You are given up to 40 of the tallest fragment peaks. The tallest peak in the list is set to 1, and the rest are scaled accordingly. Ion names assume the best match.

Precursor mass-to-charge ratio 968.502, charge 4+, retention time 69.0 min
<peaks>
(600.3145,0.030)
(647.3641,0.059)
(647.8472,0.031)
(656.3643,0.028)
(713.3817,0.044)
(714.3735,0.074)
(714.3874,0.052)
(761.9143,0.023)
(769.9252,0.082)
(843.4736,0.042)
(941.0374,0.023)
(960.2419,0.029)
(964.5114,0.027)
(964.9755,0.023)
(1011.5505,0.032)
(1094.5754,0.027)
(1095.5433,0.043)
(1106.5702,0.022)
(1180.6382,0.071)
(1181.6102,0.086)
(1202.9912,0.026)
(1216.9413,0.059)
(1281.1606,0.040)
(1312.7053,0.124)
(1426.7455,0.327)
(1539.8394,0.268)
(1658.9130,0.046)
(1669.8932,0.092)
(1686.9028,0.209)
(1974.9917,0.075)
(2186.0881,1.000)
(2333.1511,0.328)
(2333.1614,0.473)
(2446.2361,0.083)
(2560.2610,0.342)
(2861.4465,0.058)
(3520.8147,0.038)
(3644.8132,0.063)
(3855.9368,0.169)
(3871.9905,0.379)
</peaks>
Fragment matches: 647.36 (b12-H2O 2+), 647.85 (b12-NH3 2+), 656.36 (b12 2+), 713.38 (b13 2+), 769.93 (b14 2+), 843.47 (b15 2+), 1094.58 (b10-NH3), 1180.64 (b11-H2O), 1181.61 (b11-NH3), 1974.99 (y17), 2186.09 (y19), 2333.15 (y20), 2446.24 (y21), 2560.26 (y22), 2861.45 (y25), 3644.81 (y32)
Top hit: LINDTKDPITSINLFPNPVIDILHVTNMTSEDYK
Est. probability: 0.60
Alternative assignments: another sequence or form, probability 0.40
Precursor neutral mass: 3869.979 Da

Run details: The sample was sourced from Chryseobacterium nematophagum. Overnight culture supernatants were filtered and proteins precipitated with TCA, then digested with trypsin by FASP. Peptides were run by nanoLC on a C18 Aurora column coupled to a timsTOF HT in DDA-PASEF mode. Sample details: material: culture supernatant (secreted proteins); genotype: wild type; time: overnight culture; extract: TCA precipitation. Enzyme used for proteolysis: trypsin. MS instrument: timsTOF HT.